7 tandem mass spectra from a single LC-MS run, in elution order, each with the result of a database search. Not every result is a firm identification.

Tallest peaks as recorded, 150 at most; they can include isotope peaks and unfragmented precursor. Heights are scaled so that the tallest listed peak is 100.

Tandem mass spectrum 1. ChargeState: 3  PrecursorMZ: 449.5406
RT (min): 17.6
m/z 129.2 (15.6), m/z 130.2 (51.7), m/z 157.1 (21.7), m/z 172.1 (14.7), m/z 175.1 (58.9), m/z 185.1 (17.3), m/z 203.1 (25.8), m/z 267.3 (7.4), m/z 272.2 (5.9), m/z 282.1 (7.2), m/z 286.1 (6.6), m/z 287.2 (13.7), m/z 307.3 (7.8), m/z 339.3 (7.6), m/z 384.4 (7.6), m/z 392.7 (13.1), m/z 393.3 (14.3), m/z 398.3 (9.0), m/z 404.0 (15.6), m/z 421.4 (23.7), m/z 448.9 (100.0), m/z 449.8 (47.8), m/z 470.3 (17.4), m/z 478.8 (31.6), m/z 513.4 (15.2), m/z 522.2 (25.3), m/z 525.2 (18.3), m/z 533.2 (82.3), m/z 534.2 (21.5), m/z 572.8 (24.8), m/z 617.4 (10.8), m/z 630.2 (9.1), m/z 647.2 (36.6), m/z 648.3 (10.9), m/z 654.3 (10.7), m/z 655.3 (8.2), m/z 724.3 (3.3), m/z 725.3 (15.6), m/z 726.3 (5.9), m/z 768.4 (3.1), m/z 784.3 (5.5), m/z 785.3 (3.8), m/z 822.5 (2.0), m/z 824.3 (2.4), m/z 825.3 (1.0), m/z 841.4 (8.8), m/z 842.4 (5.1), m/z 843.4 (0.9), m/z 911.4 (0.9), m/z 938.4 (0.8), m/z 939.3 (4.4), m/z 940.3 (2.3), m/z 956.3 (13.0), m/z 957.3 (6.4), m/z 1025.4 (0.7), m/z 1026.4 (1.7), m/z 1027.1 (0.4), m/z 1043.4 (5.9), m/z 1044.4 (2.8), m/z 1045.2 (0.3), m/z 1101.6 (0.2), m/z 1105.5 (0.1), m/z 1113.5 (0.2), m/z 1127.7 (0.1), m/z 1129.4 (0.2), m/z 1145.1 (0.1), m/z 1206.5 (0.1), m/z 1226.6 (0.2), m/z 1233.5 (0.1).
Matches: {"TTTSN(+0.98)GHNPFRN": "70%", "TTTSNGHN(+0.98)PFRN": "15%"}
The site of the modification is ambiguous.
Annotation (first sequence): 533.2 y4 | 175.1 a2 | 647.2 y5 | 478.8 y8++ | 203.1 b2 | 522.2 y9++ | 572.8 y10++ | 421.4 y7++ | 534.2 y4 isotope | 185.1 b2-H2O | 513.4 y9-H2O++ | 392.7 y6++ | 956.3 y8 | 648.3 y5 isotope | 630.2 y5-NH3 | 841.4 y7 | 267.3 y4++ | 282.1 b6++ | 286.1 b3-H2O | 957.3 y8 isotope | 1043.4 y9 | 272.2 y2-NH3 | 784.3 y6 | 842.4 y7 isotope | 939.3 y8-NH3 | 1044.4 y9 isotope | 824.3 y7-NH3 | 940.3 y8-NH3 isotope | 1026.4 y9-NH3 | 825.3 y7-NH3 isotope | 911.4 b9

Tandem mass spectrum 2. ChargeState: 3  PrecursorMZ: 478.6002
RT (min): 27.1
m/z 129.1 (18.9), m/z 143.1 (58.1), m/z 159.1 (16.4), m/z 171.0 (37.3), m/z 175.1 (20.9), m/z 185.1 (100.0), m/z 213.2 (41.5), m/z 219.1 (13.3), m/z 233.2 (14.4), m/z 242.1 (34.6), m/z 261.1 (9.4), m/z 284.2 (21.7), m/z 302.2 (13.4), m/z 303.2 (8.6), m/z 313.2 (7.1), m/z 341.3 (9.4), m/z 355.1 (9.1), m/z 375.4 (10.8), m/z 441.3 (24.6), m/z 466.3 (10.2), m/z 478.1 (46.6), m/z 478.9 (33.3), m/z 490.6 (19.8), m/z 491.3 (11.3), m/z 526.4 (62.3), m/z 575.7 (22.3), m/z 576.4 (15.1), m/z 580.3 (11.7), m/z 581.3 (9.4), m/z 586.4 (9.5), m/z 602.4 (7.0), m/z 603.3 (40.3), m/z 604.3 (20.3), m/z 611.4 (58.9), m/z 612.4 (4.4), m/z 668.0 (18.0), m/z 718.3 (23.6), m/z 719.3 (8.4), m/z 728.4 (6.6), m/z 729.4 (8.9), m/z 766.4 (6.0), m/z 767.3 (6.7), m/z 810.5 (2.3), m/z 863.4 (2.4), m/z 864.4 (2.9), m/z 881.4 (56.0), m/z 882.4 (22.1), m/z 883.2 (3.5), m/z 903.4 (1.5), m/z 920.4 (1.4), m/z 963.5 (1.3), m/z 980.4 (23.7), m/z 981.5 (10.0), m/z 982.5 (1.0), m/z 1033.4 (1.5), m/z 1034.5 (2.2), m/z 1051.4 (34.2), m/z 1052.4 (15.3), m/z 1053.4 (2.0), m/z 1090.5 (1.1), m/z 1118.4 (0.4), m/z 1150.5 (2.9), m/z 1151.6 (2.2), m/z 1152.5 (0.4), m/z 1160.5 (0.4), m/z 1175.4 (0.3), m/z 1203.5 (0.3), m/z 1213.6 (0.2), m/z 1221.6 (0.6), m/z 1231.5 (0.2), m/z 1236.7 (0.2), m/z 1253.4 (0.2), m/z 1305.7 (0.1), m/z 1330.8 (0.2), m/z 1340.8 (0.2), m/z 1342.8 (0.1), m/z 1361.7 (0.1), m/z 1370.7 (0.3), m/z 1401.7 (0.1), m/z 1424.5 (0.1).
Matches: {"VLAVAVYN(+0.98)HYKR": "99%"}
Calculated monoisotopic mass: 1432.7827 Da
Error: -2.7 ppm
Share of listed intensity explained: 63%
Backbone bonds with an ion: 11 of 11
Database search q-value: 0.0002
Annotation: 185.1 a2 | 526.4 y8++ | 611.4 y10++ | 881.4 y6 | 213.2 b2 | 603.3 y4 | 1051.4 y8 | 441.3 y6++ | 980.4 y7 | 718.3 y5 | 575.7 y9++ | 882.4 y6 isotope | 284.2 b3 | 175.1 y1 | 604.3 y4 isotope | 490.6 y7++ | 668.0 y11++ | 1052.4 y8 isotope | 302.2 y4++ | 466.3 y3 | 981.5 y7 isotope | 586.4 y4-NH3 | 303.2 y2 | 719.3 y5 isotope | 602.4 y10-H2O++ | 864.4 y6-NH3 | 1150.5 y9 | 863.4 y6-H2O | 1034.5 y8-NH3 | 1151.6 y9 isotope | 1221.6 y10

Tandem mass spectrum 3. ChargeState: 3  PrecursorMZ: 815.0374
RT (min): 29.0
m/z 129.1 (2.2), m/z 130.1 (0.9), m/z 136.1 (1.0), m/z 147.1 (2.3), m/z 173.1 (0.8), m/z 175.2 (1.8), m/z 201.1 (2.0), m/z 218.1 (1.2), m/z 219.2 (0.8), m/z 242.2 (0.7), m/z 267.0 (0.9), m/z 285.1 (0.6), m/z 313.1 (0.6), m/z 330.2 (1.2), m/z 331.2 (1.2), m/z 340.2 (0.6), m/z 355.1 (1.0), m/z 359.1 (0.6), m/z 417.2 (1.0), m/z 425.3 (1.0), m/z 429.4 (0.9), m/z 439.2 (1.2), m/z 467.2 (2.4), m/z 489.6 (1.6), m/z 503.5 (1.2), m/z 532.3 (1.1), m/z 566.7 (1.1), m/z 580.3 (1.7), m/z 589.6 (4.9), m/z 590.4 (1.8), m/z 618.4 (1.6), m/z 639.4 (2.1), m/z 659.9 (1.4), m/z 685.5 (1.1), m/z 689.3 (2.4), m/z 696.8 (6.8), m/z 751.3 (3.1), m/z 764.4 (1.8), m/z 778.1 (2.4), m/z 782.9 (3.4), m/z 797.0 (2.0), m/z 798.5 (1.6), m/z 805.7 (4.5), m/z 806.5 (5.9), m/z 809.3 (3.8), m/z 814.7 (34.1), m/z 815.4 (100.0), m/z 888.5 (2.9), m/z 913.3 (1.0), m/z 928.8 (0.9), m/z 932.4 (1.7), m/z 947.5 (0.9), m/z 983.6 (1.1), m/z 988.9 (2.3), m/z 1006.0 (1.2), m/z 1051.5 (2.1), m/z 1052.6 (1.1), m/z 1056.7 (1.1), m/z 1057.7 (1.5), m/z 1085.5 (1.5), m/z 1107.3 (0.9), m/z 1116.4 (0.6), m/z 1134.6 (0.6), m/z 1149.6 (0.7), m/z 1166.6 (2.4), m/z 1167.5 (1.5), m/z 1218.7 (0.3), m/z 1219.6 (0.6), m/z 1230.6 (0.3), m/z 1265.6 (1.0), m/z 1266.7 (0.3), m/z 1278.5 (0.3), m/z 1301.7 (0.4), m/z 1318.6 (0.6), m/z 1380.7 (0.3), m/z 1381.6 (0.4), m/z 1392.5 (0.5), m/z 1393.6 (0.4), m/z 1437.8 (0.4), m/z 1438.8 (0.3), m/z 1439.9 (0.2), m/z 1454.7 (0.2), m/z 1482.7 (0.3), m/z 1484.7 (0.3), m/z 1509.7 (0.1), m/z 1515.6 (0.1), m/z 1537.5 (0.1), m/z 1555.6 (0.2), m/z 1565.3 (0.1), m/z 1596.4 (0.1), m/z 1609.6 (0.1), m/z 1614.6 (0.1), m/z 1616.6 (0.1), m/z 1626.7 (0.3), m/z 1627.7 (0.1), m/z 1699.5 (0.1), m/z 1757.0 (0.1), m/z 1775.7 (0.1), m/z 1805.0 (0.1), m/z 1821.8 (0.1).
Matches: {"AEEHISS(+27.99)SHGDVDYAQASAELAK": "35%", "AEEHIS(+27.99)SSHGDVDYAQASAELAK": "35%", "AEEHISSS(+27.99)HGDVDYAQASAELAK": "20%"}
The site of the modification is ambiguous.
Annotation (first sequence): 696.8 b13++ | 589.6 b11++ | 809.3 parent-H2O+++ | 888.5 y9 | 1166.6 y11 | 467.2 b4 | 689.3 y7 | 778.1 b14++ | 988.9 y19++ | 147.1 y1 | 129.1 y1-H2O | 639.4 b12++ | 1051.5 y10 | 201.1 b2 | 580.3 b5 | 932.4 y18++ | 618.4 y6 | 1057.7 y20++ | 1167.5 y11 isotope | 659.9 y19+++ | 330.2 b3 | 331.2 y3 | 218.1 y2 | 439.2 a4 | 1052.6 y10 isotope | 532.3 b10++ | 983.6 b19-H2O++ | 136.1 Imm-Y | 913.3 b17++ | 1265.6 y12 | 173.1 a2 | 1392.5 b13 | 1393.6 b13 isotope | 1437.8 y14 | 1438.8 y14 isotope | 1380.7 y13 | 1266.7 y12 isotope | 1626.7 b15 | 1555.6 b14 | 1627.7 b15 isotope

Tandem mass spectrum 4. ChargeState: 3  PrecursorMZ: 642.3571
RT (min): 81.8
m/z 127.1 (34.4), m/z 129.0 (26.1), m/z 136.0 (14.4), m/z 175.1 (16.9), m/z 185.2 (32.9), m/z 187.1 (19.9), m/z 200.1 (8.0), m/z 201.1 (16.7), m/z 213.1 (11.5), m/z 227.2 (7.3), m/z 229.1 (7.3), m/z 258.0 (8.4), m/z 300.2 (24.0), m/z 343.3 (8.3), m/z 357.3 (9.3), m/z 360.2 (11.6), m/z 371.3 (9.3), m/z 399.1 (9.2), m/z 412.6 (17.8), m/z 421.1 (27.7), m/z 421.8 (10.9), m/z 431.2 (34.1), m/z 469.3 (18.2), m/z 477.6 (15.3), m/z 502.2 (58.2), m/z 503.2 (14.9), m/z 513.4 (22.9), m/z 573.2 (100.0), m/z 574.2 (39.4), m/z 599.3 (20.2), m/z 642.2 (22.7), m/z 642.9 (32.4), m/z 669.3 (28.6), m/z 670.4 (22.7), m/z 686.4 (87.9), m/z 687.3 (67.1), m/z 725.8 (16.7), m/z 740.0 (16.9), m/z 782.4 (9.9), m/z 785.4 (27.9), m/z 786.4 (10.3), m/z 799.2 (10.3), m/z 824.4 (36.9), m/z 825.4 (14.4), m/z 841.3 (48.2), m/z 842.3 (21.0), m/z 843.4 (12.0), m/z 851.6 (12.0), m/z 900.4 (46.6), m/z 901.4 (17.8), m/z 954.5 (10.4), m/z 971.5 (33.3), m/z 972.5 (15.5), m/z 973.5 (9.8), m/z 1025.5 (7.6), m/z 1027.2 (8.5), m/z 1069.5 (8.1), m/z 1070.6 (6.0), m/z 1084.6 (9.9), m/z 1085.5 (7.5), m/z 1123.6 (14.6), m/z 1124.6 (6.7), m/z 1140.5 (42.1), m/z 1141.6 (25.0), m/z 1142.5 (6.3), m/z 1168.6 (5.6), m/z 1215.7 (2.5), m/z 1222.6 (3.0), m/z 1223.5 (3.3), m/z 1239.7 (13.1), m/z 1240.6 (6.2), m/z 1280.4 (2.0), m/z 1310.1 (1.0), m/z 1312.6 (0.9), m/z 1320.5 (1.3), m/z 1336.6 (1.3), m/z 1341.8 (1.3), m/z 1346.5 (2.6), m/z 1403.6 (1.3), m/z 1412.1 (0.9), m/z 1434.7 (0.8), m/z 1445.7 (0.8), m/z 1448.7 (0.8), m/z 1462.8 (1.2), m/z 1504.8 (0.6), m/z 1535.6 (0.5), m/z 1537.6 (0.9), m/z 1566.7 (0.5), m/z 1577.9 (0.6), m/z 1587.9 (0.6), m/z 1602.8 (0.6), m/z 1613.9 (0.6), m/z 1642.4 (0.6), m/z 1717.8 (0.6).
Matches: not identified

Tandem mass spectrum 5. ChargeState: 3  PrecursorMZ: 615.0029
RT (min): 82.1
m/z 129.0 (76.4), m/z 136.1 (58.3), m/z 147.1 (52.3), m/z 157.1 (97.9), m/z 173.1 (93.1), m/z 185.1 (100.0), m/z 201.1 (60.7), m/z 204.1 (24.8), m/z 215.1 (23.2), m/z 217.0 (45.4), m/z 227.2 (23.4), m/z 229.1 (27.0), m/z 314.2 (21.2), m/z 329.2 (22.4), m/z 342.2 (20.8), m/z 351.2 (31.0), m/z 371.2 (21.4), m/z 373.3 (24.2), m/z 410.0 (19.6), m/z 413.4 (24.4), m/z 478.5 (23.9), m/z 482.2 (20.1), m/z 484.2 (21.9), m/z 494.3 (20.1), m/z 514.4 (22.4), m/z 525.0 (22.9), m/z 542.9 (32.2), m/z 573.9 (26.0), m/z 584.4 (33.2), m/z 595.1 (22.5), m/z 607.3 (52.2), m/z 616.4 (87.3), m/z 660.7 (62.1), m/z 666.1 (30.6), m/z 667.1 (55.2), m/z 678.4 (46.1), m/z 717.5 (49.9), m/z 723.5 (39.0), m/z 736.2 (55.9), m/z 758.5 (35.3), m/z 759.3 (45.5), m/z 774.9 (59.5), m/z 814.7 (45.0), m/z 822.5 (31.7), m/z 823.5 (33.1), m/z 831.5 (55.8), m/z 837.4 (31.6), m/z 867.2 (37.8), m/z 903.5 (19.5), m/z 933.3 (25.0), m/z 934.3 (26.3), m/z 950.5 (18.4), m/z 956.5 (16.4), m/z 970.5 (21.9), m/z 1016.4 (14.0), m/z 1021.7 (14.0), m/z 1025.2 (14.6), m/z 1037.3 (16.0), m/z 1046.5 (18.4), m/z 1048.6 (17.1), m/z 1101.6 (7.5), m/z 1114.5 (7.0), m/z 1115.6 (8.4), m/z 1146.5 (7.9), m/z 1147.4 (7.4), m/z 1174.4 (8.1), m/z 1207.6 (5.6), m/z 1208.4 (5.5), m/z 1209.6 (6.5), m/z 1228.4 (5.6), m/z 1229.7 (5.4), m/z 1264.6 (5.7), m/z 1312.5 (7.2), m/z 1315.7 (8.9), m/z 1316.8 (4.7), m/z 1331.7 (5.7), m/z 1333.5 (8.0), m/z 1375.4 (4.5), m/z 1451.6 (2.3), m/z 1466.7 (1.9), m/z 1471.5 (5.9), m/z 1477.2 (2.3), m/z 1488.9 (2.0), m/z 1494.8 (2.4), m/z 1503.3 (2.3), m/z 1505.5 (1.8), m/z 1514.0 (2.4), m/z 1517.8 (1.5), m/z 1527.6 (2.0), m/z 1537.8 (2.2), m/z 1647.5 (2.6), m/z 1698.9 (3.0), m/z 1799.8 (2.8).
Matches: {"LTRKIQTDQGNTDVPR as its M+1 isotope": "55%", "AEIPEQFGPIRTVAEGK as its M+1 isotope": "5%"}
More than one sequence is compatible with the scan.
Annotation (first sequence): 157.1 y1-H2O | 736.2 y13++ or b13++ | 814.7 y14++ | 758.5 y7 | 823.5 b7-H2O | 542.9 b9++ | 351.2 y6++ | 478.5 b8++ | 215.1 b2 | 371.2 y3 or b3 | 482.2 b4-NH3 | 956.5 b8

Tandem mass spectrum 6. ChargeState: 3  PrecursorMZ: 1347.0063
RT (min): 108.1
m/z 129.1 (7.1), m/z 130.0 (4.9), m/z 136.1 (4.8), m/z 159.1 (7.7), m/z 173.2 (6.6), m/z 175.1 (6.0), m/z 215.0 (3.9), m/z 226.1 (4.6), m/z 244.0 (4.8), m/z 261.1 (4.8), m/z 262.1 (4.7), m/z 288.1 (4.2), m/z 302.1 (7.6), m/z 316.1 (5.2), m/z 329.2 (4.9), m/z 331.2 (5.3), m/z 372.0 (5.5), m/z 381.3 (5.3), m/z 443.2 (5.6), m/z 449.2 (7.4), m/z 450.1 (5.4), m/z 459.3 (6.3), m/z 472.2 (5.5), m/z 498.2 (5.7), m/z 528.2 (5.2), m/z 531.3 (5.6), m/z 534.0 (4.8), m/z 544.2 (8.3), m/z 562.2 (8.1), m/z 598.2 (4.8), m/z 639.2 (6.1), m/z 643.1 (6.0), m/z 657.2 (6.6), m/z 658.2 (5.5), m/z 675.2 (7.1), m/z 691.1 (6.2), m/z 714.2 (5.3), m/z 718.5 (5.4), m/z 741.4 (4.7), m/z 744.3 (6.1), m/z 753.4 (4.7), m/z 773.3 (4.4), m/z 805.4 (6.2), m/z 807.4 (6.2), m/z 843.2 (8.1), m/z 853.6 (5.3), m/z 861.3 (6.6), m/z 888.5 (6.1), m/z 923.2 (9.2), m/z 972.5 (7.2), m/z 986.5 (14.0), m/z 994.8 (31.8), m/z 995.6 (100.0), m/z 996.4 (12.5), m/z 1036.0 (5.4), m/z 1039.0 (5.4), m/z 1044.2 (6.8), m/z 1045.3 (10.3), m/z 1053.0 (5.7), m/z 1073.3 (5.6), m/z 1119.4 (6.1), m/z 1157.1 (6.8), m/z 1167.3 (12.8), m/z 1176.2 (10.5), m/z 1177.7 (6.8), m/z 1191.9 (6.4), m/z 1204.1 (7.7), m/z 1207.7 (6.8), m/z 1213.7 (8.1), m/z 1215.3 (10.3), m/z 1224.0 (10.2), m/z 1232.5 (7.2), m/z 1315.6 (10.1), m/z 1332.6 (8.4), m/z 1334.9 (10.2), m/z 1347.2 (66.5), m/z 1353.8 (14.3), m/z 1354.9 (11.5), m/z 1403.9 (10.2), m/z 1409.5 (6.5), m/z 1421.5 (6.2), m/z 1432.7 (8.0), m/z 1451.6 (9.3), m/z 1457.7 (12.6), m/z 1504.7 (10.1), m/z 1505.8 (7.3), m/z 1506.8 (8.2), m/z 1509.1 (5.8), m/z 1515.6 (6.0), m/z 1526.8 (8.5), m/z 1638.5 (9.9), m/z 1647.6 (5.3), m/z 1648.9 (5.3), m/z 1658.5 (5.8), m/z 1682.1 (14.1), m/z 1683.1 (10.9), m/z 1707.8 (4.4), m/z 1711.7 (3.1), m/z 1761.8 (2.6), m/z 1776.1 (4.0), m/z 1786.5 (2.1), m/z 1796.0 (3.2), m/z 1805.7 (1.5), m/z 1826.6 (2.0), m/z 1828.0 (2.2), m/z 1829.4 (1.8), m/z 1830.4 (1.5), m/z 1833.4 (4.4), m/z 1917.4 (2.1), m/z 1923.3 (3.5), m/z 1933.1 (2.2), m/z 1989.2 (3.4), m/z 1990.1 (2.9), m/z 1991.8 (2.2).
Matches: {"TAEM(+15.99)LLGEQENVGWIDFVPGENAETLIEKYNAQLAK as its M+2 isotope": "55%", "TAEM(+15.99)LLGEQ(+0.98)ENVGWIDFVPGENAETLIEKYNAQLAK as its M+1 isotope": "15%", "TAEM(+15.99)LLGEQENVGWIDFVPGEN(+0.98)AETLIEKYNAQLAK as its M+1 isotope": "15%", "TAEM(+15.99)LLGEQEN(+0.98)VGWIDFVPGENAETLIEKYNAQLAK as its M+1 isotope": "5%"}
The extra dalton could be deamidation or an isotope peak.
Annotation (first sequence): 994.8 y18++ | 1353.8 y24++ | 1682.1 y30++ | 1224.0 b22++ or y22-NH3++ | 1451.6 y26-H2O++ or y26-NH3++ | 544.2 b5-H2O | 562.2 b5 | 159.1 Imm-W | 302.1 b3 | 449.2 b4 | 972.5 b9-NH3 | 1232.5 b11 | 129.1 y1-H2O | 675.2 b6 | 1177.7 y10 | 861.3 b8 | 173.2 b2 | 459.3 y4 | 807.4 y7 | 331.2 y3 | 136.1 Imm-Y | 1989.2 y18 | 1990.1 y18 isotope

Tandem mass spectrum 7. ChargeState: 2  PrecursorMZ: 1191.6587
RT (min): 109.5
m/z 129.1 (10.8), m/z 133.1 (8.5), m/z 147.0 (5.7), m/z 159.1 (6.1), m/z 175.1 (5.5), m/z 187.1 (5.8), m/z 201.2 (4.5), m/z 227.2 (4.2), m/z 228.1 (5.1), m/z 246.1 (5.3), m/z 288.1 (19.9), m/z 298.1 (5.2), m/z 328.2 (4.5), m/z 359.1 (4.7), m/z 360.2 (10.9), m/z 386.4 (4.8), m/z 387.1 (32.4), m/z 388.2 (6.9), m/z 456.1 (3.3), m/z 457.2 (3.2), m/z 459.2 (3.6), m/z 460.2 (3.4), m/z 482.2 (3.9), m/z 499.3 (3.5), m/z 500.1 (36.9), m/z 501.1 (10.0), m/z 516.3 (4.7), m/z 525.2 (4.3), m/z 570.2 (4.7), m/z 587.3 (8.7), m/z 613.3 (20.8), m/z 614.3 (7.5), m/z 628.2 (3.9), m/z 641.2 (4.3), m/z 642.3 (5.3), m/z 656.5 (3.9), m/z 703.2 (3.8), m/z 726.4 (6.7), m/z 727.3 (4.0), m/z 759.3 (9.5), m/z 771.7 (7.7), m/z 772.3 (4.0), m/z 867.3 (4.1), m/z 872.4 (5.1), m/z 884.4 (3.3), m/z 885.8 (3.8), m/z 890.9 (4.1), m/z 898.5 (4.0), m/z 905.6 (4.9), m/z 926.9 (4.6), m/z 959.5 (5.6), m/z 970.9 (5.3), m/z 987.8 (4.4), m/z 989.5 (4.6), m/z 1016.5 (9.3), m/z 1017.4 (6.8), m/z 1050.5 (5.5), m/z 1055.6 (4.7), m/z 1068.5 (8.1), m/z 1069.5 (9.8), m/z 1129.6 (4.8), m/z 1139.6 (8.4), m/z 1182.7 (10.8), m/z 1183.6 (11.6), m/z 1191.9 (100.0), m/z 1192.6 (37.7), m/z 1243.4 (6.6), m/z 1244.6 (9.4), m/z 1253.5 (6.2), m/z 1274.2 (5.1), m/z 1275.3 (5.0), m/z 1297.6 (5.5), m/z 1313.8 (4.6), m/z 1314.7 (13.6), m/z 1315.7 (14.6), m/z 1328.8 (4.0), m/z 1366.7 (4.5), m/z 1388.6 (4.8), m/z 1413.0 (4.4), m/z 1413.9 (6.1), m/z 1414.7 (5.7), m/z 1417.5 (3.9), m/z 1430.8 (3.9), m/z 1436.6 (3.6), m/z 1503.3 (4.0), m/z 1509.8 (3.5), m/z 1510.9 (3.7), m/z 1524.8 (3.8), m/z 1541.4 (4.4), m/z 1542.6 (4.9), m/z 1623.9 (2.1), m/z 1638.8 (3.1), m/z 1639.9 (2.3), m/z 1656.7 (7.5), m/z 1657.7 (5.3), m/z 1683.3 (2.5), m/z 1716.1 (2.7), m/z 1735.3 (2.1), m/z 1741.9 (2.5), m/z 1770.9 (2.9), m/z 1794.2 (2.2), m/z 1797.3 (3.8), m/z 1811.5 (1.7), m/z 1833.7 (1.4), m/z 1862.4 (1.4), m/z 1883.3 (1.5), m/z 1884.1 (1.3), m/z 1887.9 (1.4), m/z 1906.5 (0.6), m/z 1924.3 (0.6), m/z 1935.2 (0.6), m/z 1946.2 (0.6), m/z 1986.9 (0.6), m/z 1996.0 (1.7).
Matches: {"(+27.99)-MQVILLDKVANLGSLGDQVNVK": "90%"}
Calculated monoisotopic mass: 2381.2988 Da
Error: +1.7 ppm
Share of listed intensity explained: 45%
Backbone bonds with an ion: 17 of 21
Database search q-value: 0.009
Annotation: 500.1 b4 | 387.1 b3 | 613.3 b5 | 288.1 b2 | 1314.7 y13 | 1183.6 parent-NH3++ | 360.2 y3 | 1182.7 parent-H2O++ | 129.1 y1-H2O | 501.1 b4 isotope | 759.3 y7 | 1016.5 y10 | 587.3 y5 | 1139.6 b10 | 1068.5 b9 | 1656.7 y16 | 614.3 b5 isotope | 388.2 b3 isotope | 1017.4 y10 isotope | 726.4 b6 | 1253.5 b11 | 147.0 y1 | 959.5 y9 | 1050.5 b9-H2O | 1297.6 y13-NH3 | 1657.7 y16 isotope | 246.1 y2 | 228.1 y2-H2O | 872.4 y8 | 1129.6 y11 | 359.1 a3 | 1366.7 b12 | 898.5 b17++ | 727.3 b6 isotope | 482.2 b4-H2O | 1524.8 y15-NH3 | 459.2 y4 | 1638.8 y16-H2O | 1639.9 y16-H2O isotope | 1623.9 b15 | 1996.0 y19

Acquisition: Cleavage enzyme: trypsin. The instrument was Orbitrap Fusion, and the fragmentation method was HCD. Fragment tolerance: 0.5 m/z.